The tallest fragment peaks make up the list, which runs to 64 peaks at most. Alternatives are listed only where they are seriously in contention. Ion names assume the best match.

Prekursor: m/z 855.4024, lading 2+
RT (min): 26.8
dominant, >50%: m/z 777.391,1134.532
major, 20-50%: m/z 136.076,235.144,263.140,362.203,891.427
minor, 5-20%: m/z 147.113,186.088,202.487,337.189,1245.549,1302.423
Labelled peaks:
- 136.076: imm. Y
- 147.113: y1
- 186.088: int(GQ)
- 235.144: a2
- 263.140: b2
- 362.203: y4
- 777.391: y8
- 891.427: y9
- 1134.532: y12
- 1245.549: y13-NH3
Proposed sequence: VYGQQGGENPGNFSGAK (probable)
Modified residues: none | Molecular formula: C73H108N22O26 | Monoisotopic mass: 1708.7805 Da | Mass error: +5.7 ppm | Explained intensity: 91% | Bonds covered: 6 of 16 | Source protein: Heat shock cognate 70 kDa protein 2 (hspE-1, Q557E0) | Location: 609-625 | Protein's organism: Dictyostelium discoideum | Precursor neutral mass: 1708.790 Da | Stretches of unproven order: V1-Y2, G3-Q5, G6-E8, P10-F13, S14-A16

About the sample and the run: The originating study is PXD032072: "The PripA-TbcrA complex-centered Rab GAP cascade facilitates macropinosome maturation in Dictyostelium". Source species: Dictyostelium discoideum. Proteolysis was carried out with trypsin. Tandem mass spectra were obtained on Q Exactive by means of HCD fragmentation.